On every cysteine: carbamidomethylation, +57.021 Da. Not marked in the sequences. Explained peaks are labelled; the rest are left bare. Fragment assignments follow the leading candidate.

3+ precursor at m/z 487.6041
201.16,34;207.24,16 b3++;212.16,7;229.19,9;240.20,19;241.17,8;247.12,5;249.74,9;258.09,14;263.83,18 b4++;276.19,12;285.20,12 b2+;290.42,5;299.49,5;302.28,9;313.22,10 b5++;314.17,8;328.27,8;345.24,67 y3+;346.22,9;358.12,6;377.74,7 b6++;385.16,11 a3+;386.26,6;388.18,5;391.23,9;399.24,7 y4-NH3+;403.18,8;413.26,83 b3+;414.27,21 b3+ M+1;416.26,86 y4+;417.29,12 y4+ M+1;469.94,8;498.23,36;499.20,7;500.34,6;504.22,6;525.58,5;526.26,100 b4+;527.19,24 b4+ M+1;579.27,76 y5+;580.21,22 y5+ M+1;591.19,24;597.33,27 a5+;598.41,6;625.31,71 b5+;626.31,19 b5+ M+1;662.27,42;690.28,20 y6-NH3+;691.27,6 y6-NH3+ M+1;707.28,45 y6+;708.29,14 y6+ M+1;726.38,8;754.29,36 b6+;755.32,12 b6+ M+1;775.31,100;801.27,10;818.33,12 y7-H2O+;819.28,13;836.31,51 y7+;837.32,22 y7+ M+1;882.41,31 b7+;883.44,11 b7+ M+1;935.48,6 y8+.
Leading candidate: RQQLVEQYAGIR
Certainty: confident, 99%
Alternative assignments: none found
Mods: none
Calculated monoisotopic mass: 1459.7896 Da
Error: +0.6 ppm
Matched intensity: 67%
Protein: Small ribosomal subunit protein uS14A (rpsN2, O31587)
Position in protein: 13-24
Order not fixed by the main ion series: R1-Q2, G10-R12

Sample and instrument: In terms of species, the sample is from Bacillus subtilis subsp. subtilis NCIB 3610 = ATCC 6051 = DSM 10. The sample: strain: NCIB 3610; material: pellicle biofilm cells; time: 32 h. Cleavage enzyme: trypsin. MS2 fragmentation method: HCD. Low-resolution MS/MS; allow 0.5 m/z on fragment masses.